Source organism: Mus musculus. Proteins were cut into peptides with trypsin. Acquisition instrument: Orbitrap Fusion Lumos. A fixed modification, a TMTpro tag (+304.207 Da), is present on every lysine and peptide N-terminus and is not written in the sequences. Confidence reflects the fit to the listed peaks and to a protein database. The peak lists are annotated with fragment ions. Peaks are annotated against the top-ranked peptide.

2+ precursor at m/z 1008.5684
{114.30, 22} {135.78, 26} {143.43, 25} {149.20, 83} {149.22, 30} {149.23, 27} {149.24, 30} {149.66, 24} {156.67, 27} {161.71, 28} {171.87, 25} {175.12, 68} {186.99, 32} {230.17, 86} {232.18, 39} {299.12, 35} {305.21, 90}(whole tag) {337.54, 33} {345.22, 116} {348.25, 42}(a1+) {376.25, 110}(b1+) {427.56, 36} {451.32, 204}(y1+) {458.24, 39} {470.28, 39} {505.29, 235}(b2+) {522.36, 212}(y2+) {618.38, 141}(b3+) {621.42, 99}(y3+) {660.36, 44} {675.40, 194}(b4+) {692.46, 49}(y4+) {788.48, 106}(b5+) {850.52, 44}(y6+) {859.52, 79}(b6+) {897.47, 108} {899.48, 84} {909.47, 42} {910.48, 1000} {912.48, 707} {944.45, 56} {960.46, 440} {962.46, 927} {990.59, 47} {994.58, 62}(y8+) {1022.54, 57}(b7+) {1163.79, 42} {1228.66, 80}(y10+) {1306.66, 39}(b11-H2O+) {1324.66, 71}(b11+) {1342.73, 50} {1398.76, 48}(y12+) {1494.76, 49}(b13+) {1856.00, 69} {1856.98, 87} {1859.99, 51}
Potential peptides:
- AEIGIAM[Dioxidation]GSGTAVAK 0.90
Mods: dioxidation on M7
Chemical formula: C74[13C]14H152N18[15N]4O28S
Calculated monoisotopic mass: 2015.1218 Da
Matched intensity: 30%
Neutral mass: 2015.122 Da